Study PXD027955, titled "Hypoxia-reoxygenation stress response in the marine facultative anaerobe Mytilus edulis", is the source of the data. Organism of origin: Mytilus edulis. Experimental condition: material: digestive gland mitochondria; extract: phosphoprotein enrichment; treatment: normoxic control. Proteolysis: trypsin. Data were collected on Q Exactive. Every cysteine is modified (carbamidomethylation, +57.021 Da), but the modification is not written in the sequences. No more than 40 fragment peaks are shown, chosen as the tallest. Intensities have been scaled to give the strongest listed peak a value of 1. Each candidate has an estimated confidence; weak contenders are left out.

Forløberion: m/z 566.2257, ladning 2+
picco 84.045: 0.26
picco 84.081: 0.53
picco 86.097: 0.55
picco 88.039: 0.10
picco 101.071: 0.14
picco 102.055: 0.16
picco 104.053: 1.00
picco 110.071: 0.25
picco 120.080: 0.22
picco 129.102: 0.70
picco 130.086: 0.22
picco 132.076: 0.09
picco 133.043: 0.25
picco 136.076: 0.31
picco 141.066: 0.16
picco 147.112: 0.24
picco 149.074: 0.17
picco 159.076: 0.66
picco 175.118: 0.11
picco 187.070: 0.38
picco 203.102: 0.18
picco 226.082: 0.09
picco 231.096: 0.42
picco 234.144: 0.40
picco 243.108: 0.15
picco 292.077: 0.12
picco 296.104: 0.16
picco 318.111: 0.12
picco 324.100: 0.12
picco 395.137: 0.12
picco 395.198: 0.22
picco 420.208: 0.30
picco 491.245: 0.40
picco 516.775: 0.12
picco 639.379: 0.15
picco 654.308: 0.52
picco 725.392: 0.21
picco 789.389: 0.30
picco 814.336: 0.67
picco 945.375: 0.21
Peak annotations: {"147.11": "y1 +K", "234.14": "y2 +S", "420.21": "y4 +GE", "491.25": "y5 +A", "654.31": "y6 +Y", "814.34": "y7 +C", "945.38": "y8 +M", "187.07": "b2 +DA", "318.11": "b3 +M", "129.10": "y1-H2O", "130.09": "y1-NH3", "88.04": "a1", "159.08": "a2", "292.08": "int(MC)", "296.10": "int(CY-CO)", "324.10": "int(CY)", "395.14": "int(CYA)", "84.05": "imm(E-H2O)", "84.08": "imm(K-NH3)", "102.06": "imm(E)", "104.05": "imm(M)", "133.04": "imm(C(cam))", "136.08": "imm(Y)"}
Potential peptides:
* DAMCYAGESK - 0.99
Calculated mass: 1130.4372 Da; Mass error: -0.4 ppm; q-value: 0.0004; Protein's organism: Mytilus edulis; Neutral mass: 1130.437 Da